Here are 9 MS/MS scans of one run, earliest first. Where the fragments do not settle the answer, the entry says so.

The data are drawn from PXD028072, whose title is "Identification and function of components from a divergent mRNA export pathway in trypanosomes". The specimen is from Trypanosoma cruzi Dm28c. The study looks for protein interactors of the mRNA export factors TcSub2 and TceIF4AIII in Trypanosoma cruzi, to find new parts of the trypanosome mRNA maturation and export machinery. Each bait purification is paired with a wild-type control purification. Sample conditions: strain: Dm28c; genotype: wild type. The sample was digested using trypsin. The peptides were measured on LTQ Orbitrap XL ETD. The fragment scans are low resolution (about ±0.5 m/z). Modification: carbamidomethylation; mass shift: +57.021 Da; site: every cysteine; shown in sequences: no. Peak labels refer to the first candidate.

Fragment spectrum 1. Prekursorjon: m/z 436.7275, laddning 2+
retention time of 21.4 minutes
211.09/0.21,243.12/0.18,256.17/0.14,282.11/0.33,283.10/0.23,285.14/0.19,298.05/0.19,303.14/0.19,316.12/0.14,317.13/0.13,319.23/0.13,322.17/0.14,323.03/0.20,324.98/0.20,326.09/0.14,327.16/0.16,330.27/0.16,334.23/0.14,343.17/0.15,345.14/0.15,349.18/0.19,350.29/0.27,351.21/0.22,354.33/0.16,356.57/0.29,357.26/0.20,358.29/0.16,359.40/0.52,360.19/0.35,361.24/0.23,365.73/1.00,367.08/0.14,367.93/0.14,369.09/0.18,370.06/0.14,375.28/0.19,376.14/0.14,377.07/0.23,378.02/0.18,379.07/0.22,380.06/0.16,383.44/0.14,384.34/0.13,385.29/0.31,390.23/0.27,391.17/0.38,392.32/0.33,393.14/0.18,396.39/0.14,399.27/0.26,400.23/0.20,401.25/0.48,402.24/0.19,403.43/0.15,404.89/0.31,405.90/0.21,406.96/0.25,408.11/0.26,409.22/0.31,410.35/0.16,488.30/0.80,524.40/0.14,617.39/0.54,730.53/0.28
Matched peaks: y3 +PER at 401.25 | y4 +S at 488.30 | y5 +E at 617.39 | y6 +L at 730.53 | y6++ at 365.73 | b3 +AAL at 256.17 | b4 +E at 385.29
Best candidate: AALESPER (confidence 0.65); or something else (confidence 0.35)

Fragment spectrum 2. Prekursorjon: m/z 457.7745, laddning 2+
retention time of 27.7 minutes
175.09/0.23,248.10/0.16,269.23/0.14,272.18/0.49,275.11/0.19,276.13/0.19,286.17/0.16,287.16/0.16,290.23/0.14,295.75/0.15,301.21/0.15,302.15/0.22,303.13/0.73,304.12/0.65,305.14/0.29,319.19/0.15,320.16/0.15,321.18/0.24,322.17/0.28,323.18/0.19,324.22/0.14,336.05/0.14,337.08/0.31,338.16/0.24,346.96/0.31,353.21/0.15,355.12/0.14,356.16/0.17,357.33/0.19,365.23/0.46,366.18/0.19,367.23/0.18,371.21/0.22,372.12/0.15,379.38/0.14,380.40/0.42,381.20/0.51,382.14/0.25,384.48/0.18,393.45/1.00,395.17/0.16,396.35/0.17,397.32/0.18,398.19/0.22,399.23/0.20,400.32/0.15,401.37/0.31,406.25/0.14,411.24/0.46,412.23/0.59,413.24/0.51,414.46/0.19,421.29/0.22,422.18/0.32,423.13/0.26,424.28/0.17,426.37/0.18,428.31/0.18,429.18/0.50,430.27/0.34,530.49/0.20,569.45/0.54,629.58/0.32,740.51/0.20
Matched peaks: y1 +R at 175.09 | y3 +LL at 401.37 | y4 +E at 530.49 | y5 +V at 629.58 | y6++ +R at 393.45 | b2 +ER at 286.17 | b6 at 740.51 | b2-NH3 at 269.23 | a3 at 357.33
Best candidate: ERVELLR (confidence 0.40); or something else (confidence 0.60)

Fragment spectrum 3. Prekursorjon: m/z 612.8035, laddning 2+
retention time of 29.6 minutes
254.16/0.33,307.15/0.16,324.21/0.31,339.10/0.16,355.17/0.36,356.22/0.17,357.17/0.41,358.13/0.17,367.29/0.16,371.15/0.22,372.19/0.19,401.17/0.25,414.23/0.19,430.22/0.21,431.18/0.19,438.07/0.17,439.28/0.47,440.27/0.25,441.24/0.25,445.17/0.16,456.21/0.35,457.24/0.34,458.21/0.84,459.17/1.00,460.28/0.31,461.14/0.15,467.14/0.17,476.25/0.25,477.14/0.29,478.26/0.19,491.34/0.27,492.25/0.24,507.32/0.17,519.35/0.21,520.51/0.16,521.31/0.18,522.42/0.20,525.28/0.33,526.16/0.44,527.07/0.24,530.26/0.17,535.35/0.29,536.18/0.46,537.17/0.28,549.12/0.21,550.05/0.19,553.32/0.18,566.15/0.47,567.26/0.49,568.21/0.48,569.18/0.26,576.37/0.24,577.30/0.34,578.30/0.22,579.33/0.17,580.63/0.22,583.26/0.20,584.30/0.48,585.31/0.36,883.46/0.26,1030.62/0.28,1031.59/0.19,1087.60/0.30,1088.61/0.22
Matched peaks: y9 at 883.46 | y10 +F at 1030.62 | y11 +G at 1087.60 | b5 at 456.21 | b3-H2O at 324.21 | a4 at 371.15 | y10 M+1 at 1031.59 | y11 M+1 at 1088.61
Best candidate: HGFGGATSSLYK (confidence 0.80); or something else (confidence 0.20)

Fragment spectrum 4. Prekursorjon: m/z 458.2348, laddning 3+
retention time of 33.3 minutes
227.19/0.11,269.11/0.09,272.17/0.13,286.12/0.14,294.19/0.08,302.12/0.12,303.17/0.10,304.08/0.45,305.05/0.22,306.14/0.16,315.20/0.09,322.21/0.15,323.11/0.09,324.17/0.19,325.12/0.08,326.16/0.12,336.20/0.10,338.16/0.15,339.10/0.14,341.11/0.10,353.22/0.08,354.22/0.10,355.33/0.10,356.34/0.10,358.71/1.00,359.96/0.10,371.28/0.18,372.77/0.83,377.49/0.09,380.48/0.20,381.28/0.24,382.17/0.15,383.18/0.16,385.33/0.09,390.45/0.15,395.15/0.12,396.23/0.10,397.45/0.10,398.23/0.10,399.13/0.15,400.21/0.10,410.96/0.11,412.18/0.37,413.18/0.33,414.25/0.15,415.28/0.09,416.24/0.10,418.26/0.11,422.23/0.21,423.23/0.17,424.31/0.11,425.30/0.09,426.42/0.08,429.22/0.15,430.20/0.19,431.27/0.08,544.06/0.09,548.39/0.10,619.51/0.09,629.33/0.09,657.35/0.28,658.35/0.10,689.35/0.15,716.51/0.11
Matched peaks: y4 at 548.39 | y6 +PA at 716.51 | y6++ at 358.71 | b4 at 429.22 | b6 +EV at 657.35 | b4-NH3 at 412.18 | b6 M+1 at 658.35
Best candidate: NKEGEVPALEMR (confidence 0.60); or something else (confidence 0.40)

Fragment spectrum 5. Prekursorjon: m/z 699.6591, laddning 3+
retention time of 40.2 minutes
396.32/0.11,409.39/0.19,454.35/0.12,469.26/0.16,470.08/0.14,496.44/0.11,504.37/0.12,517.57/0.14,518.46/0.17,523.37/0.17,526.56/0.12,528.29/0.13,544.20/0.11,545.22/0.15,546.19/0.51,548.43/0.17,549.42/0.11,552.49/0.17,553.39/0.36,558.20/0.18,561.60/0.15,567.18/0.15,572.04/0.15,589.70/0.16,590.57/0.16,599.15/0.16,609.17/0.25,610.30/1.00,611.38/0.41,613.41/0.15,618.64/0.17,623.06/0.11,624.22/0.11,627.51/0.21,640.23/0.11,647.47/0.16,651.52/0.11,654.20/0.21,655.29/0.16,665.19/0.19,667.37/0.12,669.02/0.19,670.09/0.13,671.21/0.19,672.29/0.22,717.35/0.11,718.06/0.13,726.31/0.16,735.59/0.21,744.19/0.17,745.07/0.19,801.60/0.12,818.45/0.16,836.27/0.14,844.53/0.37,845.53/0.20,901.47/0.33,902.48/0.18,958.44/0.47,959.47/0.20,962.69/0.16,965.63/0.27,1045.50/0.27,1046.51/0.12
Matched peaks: nothing assigned
Best candidate: no confident match

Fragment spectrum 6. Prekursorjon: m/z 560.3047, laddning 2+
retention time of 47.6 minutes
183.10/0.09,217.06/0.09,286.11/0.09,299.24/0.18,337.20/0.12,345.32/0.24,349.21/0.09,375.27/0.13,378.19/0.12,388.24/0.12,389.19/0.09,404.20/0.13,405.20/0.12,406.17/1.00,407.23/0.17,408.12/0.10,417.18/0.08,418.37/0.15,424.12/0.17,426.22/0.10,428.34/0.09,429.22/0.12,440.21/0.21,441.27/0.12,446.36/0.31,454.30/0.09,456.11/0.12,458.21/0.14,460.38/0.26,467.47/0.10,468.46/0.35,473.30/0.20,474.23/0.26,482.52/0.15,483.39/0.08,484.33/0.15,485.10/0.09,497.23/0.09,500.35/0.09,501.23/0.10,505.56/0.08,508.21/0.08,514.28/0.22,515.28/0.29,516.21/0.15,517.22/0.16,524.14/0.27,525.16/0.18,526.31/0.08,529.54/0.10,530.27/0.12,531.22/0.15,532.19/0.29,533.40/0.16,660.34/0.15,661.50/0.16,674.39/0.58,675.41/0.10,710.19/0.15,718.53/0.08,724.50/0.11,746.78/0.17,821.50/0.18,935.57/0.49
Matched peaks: y3 +PTK at 345.32 | y4 +D at 460.38 | y6 +LT at 674.39 | y7 +F at 821.50 | y8 +N at 935.57 | y8++ at 468.46 | b3 +AIN at 299.24 | b4 +F at 446.36 | b4-H2O at 428.34 | b4-NH3 at 429.22 | a4 at 418.37 | y6 M+1 at 675.41
Best candidate: AINFLTDPTK (confidence 0.80); or something else (confidence 0.20)

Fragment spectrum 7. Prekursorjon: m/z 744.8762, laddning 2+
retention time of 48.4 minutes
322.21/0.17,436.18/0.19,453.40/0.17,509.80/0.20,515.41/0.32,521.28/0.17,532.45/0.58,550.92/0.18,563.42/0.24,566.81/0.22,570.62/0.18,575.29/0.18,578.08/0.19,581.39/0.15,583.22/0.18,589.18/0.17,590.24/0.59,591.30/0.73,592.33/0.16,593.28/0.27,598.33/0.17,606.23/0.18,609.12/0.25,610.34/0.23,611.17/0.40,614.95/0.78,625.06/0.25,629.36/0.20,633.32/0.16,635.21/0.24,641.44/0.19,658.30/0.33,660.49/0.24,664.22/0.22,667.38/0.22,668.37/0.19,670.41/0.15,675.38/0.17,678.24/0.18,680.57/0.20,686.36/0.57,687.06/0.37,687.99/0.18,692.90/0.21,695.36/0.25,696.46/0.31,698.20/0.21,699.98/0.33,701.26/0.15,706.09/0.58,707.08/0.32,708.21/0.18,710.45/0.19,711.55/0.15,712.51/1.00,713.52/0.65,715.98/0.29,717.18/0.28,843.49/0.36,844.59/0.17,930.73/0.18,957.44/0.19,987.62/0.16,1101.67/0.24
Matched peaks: y2 +FR at 322.21 | y4 +PL at 532.45 | y5 +T at 633.32 | y7 +IP at 843.49 | y8 +S at 930.73 | y9 +G at 987.62 | y11 +GG at 1101.67 | b11 at 957.44 | b8-NH3 at 629.36 | y7 M+1 at 844.59
Best candidate: SGNEGGGSIPTPLFR (confidence 0.65); or something else (confidence 0.35)

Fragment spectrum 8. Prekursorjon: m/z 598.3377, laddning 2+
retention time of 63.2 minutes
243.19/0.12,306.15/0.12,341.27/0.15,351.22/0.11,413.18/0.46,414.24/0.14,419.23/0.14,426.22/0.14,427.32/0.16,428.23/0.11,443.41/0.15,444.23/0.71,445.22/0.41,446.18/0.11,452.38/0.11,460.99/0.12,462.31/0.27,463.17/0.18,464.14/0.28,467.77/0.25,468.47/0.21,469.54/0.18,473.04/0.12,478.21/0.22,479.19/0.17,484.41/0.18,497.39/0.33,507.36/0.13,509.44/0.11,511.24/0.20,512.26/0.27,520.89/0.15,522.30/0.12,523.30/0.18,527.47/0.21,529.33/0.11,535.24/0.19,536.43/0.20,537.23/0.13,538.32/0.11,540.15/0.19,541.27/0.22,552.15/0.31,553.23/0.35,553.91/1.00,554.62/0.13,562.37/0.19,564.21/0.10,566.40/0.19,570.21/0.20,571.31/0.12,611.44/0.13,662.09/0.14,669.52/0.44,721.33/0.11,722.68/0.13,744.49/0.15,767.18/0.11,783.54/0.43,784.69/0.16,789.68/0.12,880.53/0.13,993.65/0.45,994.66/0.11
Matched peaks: y4 at 444.23 | y6 +PQ at 669.52 | y7 +N at 783.54 | b4 at 413.18 | b5 +N at 527.47 | b8 +PQQ at 880.53 | b9 +L at 993.65 | y4-NH3 at 427.32 | b5-H2O at 509.44 | b4 M+1 at 414.24 | y7 M+1 at 784.69 | b9 M+1 at 994.66
Best candidate: GLLENPQQLIA (confidence 0.75); or something else (confidence 0.25)

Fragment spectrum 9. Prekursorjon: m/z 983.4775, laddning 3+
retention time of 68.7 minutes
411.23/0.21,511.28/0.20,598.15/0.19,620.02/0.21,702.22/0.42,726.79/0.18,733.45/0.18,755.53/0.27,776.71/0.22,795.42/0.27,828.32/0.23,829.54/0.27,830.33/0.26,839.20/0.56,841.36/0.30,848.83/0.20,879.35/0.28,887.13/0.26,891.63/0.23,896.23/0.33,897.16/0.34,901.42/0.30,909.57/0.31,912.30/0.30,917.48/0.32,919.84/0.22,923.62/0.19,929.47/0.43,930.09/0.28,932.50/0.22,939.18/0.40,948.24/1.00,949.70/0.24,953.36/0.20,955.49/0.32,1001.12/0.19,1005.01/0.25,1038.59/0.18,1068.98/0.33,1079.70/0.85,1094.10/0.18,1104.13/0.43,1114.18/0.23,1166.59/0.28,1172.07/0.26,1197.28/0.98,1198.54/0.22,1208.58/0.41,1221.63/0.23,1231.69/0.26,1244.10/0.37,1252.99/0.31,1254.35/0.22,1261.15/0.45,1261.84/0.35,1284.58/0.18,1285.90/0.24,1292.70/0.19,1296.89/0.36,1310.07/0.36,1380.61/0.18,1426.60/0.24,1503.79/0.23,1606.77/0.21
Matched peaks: nothing assigned
Best candidate: no reliable match